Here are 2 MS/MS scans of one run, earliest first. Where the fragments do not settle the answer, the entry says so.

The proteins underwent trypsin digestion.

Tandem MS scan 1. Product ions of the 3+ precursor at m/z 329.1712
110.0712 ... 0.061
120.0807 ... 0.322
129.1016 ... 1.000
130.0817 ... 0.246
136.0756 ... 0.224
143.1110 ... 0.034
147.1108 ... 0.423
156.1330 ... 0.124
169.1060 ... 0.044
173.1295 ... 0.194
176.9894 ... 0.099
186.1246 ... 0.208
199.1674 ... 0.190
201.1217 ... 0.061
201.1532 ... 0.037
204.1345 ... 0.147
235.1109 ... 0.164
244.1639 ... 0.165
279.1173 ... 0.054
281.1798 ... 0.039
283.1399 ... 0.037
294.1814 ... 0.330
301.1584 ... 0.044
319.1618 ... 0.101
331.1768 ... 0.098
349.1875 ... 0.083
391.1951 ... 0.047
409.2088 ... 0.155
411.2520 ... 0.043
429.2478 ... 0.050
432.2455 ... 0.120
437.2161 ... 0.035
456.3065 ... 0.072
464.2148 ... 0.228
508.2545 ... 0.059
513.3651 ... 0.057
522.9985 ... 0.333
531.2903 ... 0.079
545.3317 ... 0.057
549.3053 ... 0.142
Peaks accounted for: 147.1108 y1 +K, 294.1814 y2 +F, 204.1345 y3++ +I, 464.2148 b4, 129.1016 y1-H2O, 120.0807 imm. F
Top hit: TFNTDIFK (confidence 0.50)
Precursor neutral mass: 984.492 Da

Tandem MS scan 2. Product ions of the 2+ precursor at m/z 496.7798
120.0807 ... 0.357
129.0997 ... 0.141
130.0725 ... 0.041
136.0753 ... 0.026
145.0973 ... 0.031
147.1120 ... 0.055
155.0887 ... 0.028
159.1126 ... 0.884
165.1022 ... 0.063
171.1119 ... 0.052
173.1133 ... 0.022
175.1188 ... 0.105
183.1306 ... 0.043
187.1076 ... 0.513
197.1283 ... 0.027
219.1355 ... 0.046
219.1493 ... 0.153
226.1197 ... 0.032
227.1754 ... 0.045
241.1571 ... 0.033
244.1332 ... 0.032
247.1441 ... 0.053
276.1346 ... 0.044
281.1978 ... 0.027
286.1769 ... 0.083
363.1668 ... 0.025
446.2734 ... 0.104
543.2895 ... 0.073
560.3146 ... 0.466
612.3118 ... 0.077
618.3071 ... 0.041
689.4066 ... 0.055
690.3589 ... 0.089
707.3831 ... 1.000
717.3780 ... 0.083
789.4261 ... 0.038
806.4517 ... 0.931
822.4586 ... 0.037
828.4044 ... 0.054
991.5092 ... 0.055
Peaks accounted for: 175.1188 y1 +R, 446.2734 y4 +TVA, 560.3146 y5 +N, 707.3831 y6 +F, 806.4517 y7 +V, 187.1076 b2 +SV, 286.1769 b3 +V, 543.2895 y5-NH3, 690.3589 y6-NH3, 789.4261 y7-NH3, 159.1126 a2, 171.1119 int(VA), 219.1493 int(VF-CO), 247.1441 int(VF), 363.1668 int(FNT), 120.0807 imm. F
Top hit: SVVFNTVAR (confidence 0.90)
PTMs: none
Precursor neutral mass: 991.545 Da